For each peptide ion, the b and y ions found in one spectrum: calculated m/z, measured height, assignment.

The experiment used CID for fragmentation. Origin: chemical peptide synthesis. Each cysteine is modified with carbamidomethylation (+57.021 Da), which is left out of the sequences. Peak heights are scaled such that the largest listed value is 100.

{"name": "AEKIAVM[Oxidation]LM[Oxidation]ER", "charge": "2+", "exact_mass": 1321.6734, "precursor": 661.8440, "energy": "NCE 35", "ions": [[201.087,1,"b2"],[257.155,1,"b5^2+"],[304.162,3,"y2"],[329.182,11,"b3"],[380.207,2,"b7^2+"],[441.215,1,"y7^2+"],[442.266,56,"b4"],[451.197,10,"y3"],[510.267,1,"b9^2+"],[513.303,21,"b5"],[561.804,60,"y9^2+"],[564.281,8,"y4"],[574.788,1,"b10^2+"],[612.372,20,"b6"],[626.325,7,"y10^2+"],[711.316,30,"y5"],[759.407,6,"b7"],[810.385,36,"y6"],[872.491,4,"b8"],[881.422,100,"y7"],[994.506,45,"y8"],[1019.526,2,"b9"],[1122.601,2,"y9"],[1148.569,6,"b10"]]}

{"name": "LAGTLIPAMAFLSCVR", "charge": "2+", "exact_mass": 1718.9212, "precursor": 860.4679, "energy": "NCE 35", "ions": [[242.150,1,"b3"],[274.187,1,"y2"],[343.198,1,"b4"],[434.218,2,"y3"],[456.282,7,"b5"],[492.244,1,"y8^2+"],[521.250,4,"y4"],[569.366,13,"b6"],[576.289,1,"y10^2+"],[632.831,2,"y11^2+"],[634.334,2,"y5"],[666.419,1,"b7"],[689.373,1,"y12^2+"],[737.456,2,"b8"],[768.407,1,"y14^2+"],[781.403,4,"y6"],[803.926,1,"y15^2+"],[852.440,3,"y7"],[868.496,1,"b9"],[939.533,1,"b10"],[983.480,2,"y8"],[1054.517,1,"y9"],[1086.602,1,"b11"],[1151.570,100,"y10"],[1199.686,2,"b12"],[1264.654,10,"y11"],[1286.718,1,"b13"],[1377.738,2,"y12"],[1446.748,1,"b14"],[1478.786,1,"y13"],[1535.807,1,"y14"],[1545.817,1,"b15"],[1606.844,1,"y15"]]}

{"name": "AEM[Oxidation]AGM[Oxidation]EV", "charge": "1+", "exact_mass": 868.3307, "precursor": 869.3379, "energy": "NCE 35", "ions": [[247.129,1,"y2"],[348.122,5,"b3"],[394.164,13,"y3"],[419.159,9,"b4"],[451.186,8,"y4"],[476.181,12,"b5"],[522.223,37,"y5"],[623.216,90,"b6"],[669.258,75,"y6"],[752.259,100,"b7"],[798.301,2,"y7"]]}

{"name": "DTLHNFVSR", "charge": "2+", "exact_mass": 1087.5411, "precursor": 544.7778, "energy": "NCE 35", "ions": [[175.119,3,"y1"],[217.082,4,"b2"],[234.116,2,"b4^2+"],[262.151,10,"y2"],[291.138,1,"b5^2+"],[330.166,1,"b3"],[361.219,12,"y3"],[380.198,100,"y6^2+"],[414.206,1,"b7^2+"],[436.741,49,"y7^2+"],[457.722,1,"b8^2+"],[467.225,21,"b4"],[487.264,46,"y8^2+"],[508.288,23,"y4"],[581.268,9,"b5"],[622.331,87,"y5"],[728.336,7,"b6"],[759.390,57,"y6"],[827.405,7,"b7"],[872.474,7,"y7"],[914.437,3,"b8"],[973.521,1,"y8"]]}

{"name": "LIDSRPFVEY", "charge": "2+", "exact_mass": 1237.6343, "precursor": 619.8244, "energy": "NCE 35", "ions": [[182.081,5,"y1"],[227.175,10,"b2"],[293.171,31,"b5^2+"],[311.124,9,"y2"],[342.202,5,"b3"],[410.192,3,"y3"],[415.232,1,"b7^2+"],[429.234,1,"b4"],[449.227,1,"y7^2+"],[464.766,6,"b8^2+"],[506.740,2,"y8^2+"],[529.287,100,"b9^2+"],[557.261,1,"y4"],[563.282,2,"y9^2+"],[585.336,42,"b5"],[654.313,33,"y5"],[682.388,1,"b6"],[810.414,2,"y6"],[829.457,10,"b7"],[897.446,8,"y7"],[928.525,59,"b8"],[1012.473,54,"y8"],[1057.568,29,"b9"],[1125.557,1,"y9"]]}

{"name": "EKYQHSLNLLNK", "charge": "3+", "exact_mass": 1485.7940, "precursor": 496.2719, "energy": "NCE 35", "ions": [[147.113,4,"y1"],[187.624,1,"y3^2+"],[211.108,1,"b3^2+"],[244.166,6,"y4^2+"],[258.145,2,"b2"],[261.156,17,"y2"],[275.137,2,"b4^2+"],[301.187,2,"y5^2+"],[343.666,10,"b5^2+"],[357.729,3,"y6^2+"],[374.240,21,"y3"],[387.182,5,"b6^2+"],[401.245,13,"y7^2+"],[421.208,32,"b3"],[443.725,3,"b7^2+"],[469.775,40,"y8^2+"],[487.324,32,"y4"],[500.746,2,"b8^2+"],[533.804,19,"y9^2+"],[549.267,4,"b4"],[557.288,5,"b9^2+"],[601.367,71,"y5"],[613.830,12,"b10^2+"],[615.336,100,"y10^2+"],[670.852,27,"b11^2+"],[686.326,4,"b5"],[714.451,35,"y6"],[773.358,1,"b6"],[801.483,41,"y7"],[886.442,1,"b7"],[938.542,6,"y8"],[1000.485,1,"b8"],[1066.600,1,"y9"],[1113.569,1,"b9"],[1226.653,1,"b10"]]}

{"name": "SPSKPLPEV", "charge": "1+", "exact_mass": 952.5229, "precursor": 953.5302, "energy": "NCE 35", "ions": [[272.124,2,"b3"],[344.182,46,"y3"],[400.219,17,"b4"],[457.266,4,"y4"],[497.272,2,"b5"],[554.318,57,"y5"],[610.356,100,"b6"],[682.413,36,"y6"],[707.409,2,"b7"],[769.445,39,"y7"],[836.451,30,"b8"],[866.498,5,"y8"]]}